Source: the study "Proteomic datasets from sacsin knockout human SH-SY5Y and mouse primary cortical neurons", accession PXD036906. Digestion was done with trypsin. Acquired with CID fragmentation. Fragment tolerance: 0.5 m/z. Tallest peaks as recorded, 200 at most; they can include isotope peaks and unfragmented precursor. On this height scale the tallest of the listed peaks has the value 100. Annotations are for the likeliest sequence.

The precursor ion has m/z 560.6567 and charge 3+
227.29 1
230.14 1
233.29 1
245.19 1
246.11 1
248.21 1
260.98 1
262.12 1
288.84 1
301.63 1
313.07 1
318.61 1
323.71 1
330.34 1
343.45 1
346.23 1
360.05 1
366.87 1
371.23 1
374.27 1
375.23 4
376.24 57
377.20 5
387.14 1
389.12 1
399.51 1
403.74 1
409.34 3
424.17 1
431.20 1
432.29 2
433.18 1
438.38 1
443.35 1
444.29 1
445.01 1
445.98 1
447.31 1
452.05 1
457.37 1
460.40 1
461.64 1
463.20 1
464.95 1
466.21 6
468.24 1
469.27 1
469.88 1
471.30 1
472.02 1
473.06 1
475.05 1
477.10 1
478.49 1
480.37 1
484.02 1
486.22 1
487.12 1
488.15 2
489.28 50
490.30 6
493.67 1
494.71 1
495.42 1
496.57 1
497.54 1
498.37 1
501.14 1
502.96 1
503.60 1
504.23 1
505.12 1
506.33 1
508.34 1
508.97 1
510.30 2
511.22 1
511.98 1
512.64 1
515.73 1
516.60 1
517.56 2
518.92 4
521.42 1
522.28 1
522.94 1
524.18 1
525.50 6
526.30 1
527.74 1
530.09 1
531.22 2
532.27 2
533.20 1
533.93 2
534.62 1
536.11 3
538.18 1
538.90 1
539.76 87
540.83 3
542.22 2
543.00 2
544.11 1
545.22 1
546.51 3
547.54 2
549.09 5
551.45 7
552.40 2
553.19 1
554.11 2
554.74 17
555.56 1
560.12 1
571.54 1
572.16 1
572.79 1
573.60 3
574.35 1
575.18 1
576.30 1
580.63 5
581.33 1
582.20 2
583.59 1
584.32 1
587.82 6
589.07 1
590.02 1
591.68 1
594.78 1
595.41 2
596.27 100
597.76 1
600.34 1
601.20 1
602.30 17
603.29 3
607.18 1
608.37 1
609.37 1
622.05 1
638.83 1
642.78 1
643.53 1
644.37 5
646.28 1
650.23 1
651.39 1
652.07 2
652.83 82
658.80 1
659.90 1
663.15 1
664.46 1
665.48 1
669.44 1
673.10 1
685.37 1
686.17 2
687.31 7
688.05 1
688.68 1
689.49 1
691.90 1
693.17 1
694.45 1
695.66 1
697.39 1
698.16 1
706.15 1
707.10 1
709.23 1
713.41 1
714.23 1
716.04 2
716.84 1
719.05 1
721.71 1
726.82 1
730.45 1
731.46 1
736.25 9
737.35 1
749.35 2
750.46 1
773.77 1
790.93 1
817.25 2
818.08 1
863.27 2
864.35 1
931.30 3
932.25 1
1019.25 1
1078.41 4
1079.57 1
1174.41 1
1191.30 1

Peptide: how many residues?
It contains 10 residues.

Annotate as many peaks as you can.
b8^2	596.27
b7^2	539.76
b9^2	652.83
y1	376.24
y2	489.28
y3	602.30
y2 isotope	490.30
b6^2	466.21
y1 isotope	377.20
y4^2	375.23
b7	1078.41
b5^2	409.34
y3 isotope	603.29
b6	931.30
b4	686.17
y4	749.35
y5^2	432.29
y4 isotope	750.46
b7 isotope	1079.57
b6 isotope	932.25

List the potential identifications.
(tmt)-DVQNMNFLLK(tmt) (prob. 99%)

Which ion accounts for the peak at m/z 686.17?
The peak at m/z 686.17 is b4: the first 4 residues (DVQN), charge 1+.

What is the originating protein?
Kinectin (Ktn1, Q61595), residues 642 to 651.

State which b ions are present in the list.
b4, b5, b6, b7, b8 and b9.